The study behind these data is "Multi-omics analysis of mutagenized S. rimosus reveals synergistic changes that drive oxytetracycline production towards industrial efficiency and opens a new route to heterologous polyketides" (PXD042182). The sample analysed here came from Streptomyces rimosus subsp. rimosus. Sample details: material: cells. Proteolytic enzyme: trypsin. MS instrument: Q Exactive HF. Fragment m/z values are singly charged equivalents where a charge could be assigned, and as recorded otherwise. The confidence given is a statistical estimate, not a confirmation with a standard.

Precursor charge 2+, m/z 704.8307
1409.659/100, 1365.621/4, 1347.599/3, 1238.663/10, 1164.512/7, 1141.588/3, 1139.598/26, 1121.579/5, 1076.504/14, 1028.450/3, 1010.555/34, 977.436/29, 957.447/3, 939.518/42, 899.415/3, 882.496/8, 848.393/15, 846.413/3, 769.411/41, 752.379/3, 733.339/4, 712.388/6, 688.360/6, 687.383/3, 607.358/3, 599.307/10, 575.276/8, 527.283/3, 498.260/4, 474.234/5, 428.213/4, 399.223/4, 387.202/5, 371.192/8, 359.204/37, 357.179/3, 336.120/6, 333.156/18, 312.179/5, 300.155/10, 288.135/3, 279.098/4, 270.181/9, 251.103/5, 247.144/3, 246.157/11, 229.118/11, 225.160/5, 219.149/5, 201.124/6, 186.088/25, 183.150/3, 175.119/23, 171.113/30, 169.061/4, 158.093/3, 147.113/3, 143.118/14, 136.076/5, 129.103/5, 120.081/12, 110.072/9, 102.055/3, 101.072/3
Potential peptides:
- ANFVEC[Carbamidomethyl]ITDPSR - almost certain
Modified residues: carbamidomethylation on C6; Chemical formula: C59H93N17O21S; Theoretical neutral mass: 1407.6453 Da; Mass error: +1.1 ppm; Explained intensity: 29%; Protein: GNAT family N-acetyltransferase (SRIMR7_22865, A0ABY3Z4W9); Measured neutral mass: 1407.647 Da
Ions assigned: 102.055: E immonium; 120.081: F immonium; 158.093: a2; 169.061: b2-NH3; 175.119: y1; 186.088: b2; 333.156: b3; 359.204: y3; 474.234: y4; 575.276: y5; 688.360: y6; 848.393: y7; 977.436: y8; 1076.504: y9